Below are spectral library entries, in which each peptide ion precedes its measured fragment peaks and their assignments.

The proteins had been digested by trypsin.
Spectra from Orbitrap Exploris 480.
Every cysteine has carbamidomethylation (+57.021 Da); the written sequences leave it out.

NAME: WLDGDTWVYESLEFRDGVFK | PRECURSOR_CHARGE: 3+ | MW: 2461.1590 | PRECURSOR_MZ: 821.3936
        m/z  norm. int.  annotation
===================================
    120.081          10       Imm-F
    129.102          12      y1-H2O
    130.065          29
    130.085           8      y1-NH3
    132.081          18
    136.076          12       Imm-Y
    144.081           4
    147.113          12          y1
    159.092         100       Imm-W
    160.077           2
    170.060          27
    187.086          12
    198.128           3
    200.143          23
    217.082           3     int. DT
    226.545          27
    226.577           5
    227.154          12
    235.145           3  int. VY-CO
    255.149          48
    255.183           3
    258.160           6  int. WV-CO
    260.140           6  int. TW-CO
    263.139           2     int. VY
    272.176          76          a2
    274.102           2    int. GDT
    283.144           9
    286.156           3     int. WV
    288.083           5    int. DGD
    288.134          10     int. TW
    293.114           3     int. YE
    294.181          21          y2
    300.170          11          b2
    371.120           6
    380.157           6
    387.203           4          a3
    389.131          12   int. DGDT
    398.172           8
    401.167           3   int. LDGD
    415.195           3          b3
    429.135           2
    442.172           3
    450.274           9          y4
    460.182           2   int. GDTW
    529.203           3
    530.191           3
    547.213           5
    557.198          12
    559.248           2
    570.218           3
    575.206           9
    599.315           5       y10++
    656.266           4
    663.836           4       y11++
    671.273           3
    674.275           7
    721.397           4          y6
    745.367          13       y12++
    794.902          11       y13++
    816.392           3
    868.464          13          y7
    887.949          11       y14++
    938.469          10       y15++
    979.499           2      y8-H2O
    995.974           2       y16++
    996.482           3 y16++ isotope
    997.507          13          y8
    998.497           7
    999.515           2
   1015.491           3   y17-H2O++
   1024.509           8       y17++
   1024.989          10
   1041.483           2
   1069.531           2
   1072.992           3   y18-H2O++
   1082.012          21       y18++
   1110.599           8          y9
   1138.554           7       y19++
   1139.039           8
   1179.612           2     y10-H2O
   1180.593           5     y10-NH3
   1196.561           4
   1197.625          31         y10
   1295.605           3
   1296.628           2
   1308.660           3     y11-H2O
   1309.653           4     y11-NH3
   1326.667          25         y11
   1328.690           7
   1343.616           4
   1361.646           5
   1471.699           3     y12-H2O
   1472.708           4     y12-NH3
   1481.730           2
   1489.735          55         y12
   1588.803          21         y13
   1590.782           8
   1774.886           3         y14
   1775.881           4 y14 isotope
   1869.856           2
Chance of being right: 99%

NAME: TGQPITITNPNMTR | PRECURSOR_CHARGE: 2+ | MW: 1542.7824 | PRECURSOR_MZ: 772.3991
        m/z  norm. int.  annotation
===================================
    143.773           7
    173.973           7
    176.019          10
    178.053          13
    183.149          21
    211.144          13
    226.553         100
    246.085           7
    260.040          27
    279.696           7
    287.134          11          b3
    293.920           7
    312.189          10    int. PIT
    455.200           7
    513.051           8
    618.307          11          y5
    665.438           9
    732.349          15          y6
    833.391          21          y7
    865.670           8
    946.479          21          y8
    947.500           8
    966.868           8
   1010.210           7
   1047.520          52          y9
   1160.607          11         y10
   1257.650          39         y11
Chance of being right: 99%

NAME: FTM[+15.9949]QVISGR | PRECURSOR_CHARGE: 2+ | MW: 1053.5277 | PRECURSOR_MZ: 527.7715
        m/z  norm. int.  annotation
===================================
    120.080          55       Imm-F
    165.070          21
    166.265          12
    176.107          31
    221.129          29          a2
    226.533          40
    226.565         100
    232.142          13          y2
    249.091          16 int. TM[+15.9949]
    319.173          36          y3
    386.195          17
    432.255          62          y4
    465.610          12
    531.324          48          y5
    641.361          13      y6-H2O
    642.365          15      y6-NH3
    659.387          75          y6
    715.390          13
    742.419          21    y7-CH4SO
    759.619          12
    806.421          21          y7
Chance of being right: 99%